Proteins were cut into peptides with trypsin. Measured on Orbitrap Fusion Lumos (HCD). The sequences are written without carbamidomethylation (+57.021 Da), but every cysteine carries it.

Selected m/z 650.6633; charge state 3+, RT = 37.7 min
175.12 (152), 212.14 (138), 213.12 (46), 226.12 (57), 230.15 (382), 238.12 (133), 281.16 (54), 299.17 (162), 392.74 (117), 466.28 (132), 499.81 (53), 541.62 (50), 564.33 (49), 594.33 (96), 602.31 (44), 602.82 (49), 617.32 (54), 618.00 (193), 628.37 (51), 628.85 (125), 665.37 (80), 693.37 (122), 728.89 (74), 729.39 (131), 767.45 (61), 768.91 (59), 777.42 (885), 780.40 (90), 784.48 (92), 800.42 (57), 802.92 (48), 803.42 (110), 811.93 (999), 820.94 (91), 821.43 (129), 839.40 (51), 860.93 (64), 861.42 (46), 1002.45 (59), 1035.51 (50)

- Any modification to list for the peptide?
  Yep: phosphorylation on S3.

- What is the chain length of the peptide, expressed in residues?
  A total of 17 residues.

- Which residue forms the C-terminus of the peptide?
  Arginine, i.e. R.

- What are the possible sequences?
  TKS(ph)PAEEELTPSAVVRR
Certainty: 99%
Alternative assignments: none in contention

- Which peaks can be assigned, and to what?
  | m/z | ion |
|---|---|
| 811.93 | y15-H3PO4^2 |
| 777.42 | y14^2 |
| 230.15 | b2 |
| 618.00 | p-H3PO4^3 |
| 299.17 | b3-H3PO4 |
| 175.12 | y1 |
| 212.14 | b2-H2O |
| 729.39 | y13^2 iso1 |
| 628.85 | y11^2 |
| 693.37 | y12^2 |
| 392.74 | y7^2 |
| 784.48 | y7 |
| 728.89 | y13^2 |
| 860.93 | y15^2 |
| 767.45 | y7-NH3 |
| 768.91 | y14-NH3^2 |
| 499.81 | y9^2 |
| 564.33 | y10^2 |
| 213.12 | b2-NH3 |